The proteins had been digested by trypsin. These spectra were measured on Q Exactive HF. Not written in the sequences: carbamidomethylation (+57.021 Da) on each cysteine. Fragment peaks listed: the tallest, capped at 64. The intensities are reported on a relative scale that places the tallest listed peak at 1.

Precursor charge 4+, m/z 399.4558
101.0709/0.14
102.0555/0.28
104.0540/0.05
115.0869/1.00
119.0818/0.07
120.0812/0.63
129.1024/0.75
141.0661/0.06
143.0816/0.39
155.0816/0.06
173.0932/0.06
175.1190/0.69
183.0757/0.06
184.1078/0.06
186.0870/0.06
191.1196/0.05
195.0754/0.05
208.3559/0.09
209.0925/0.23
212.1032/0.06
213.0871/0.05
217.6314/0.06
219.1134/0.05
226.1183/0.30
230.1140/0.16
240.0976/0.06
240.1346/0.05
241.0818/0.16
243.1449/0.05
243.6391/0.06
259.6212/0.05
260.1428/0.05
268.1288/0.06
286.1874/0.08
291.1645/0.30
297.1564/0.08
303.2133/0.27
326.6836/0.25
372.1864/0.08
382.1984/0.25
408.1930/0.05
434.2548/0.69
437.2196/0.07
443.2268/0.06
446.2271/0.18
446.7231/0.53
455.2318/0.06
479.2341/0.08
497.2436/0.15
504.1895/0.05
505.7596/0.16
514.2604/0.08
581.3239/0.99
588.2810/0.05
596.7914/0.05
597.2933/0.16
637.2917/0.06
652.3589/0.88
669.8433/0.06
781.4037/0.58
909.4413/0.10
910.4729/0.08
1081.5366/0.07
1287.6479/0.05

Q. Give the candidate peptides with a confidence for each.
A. AANKEATQEAFMKR, probability 99%

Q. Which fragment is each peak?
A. 175.1190 -> y1, 303.2133 -> y2, 434.2548 -> y3, 217.6314 -> y3²⁺, 581.3239 -> y4, 291.1645 -> y4²⁺, 652.3589 -> y5, 326.6836 -> y5²⁺, 781.4037 -> y6, 455.2318 -> y7²⁺, 505.7596 -> y8²⁺, 1081.5366 -> y9, 669.8433 -> y11²⁺, 143.0816 -> b2, 514.2604 -> b5, 286.1874 -> y2-NH3, 382.1984 -> y6-H2O²⁺, 446.2271 -> y7-H2O²⁺, 446.7231 -> y7-NH3²⁺, 596.7914 -> y10-H2O²⁺, 240.0976 -> b3-NH3, 184.1078 -> b4-H2O²⁺, 115.0869 -> a2, 155.0816 -> internal AT-H2O, 173.0932 -> internal AT, 186.0870 -> internal AN, 191.1196 -> internal AF-CO, 212.1032 -> internal TQ-H2O, 219.1134 -> internal AF, 230.1140 -> internal TQ, 243.1449 -> internal NK, 260.1428 -> internal MK, 372.1864 -> internal NKE, 443.2268 -> internal ANKE, 101.0709 -> imm(Q), 102.0555 -> imm(E), 104.0540 -> imm(M), 120.0812 -> imm(F)

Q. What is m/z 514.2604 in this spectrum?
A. The signal at m/z 514.2604 is annotated b5: the first 5 residues (AANKE), charge 1+.